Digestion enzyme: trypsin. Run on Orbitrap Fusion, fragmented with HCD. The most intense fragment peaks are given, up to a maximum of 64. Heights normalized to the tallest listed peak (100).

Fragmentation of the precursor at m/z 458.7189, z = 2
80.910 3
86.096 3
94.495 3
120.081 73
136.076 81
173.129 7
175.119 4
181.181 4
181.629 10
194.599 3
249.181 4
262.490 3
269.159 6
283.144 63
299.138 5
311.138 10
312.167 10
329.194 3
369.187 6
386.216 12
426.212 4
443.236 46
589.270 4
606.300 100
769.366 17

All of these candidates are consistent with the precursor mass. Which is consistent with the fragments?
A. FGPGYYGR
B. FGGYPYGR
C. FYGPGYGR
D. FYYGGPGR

D (FYYGGPGR).

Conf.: 99%
Explained peaks:
ion	m/z
immonium F	120.081
immonium Y	136.076
y1	175.119
a2	283.144
b2	311.138
y3-NH3	312.167
y3	329.194
y4-NH3	369.187
y4	386.216
y5-NH3	426.212
y5	443.236
y6-NH3	589.270
y6	606.300
y7	769.366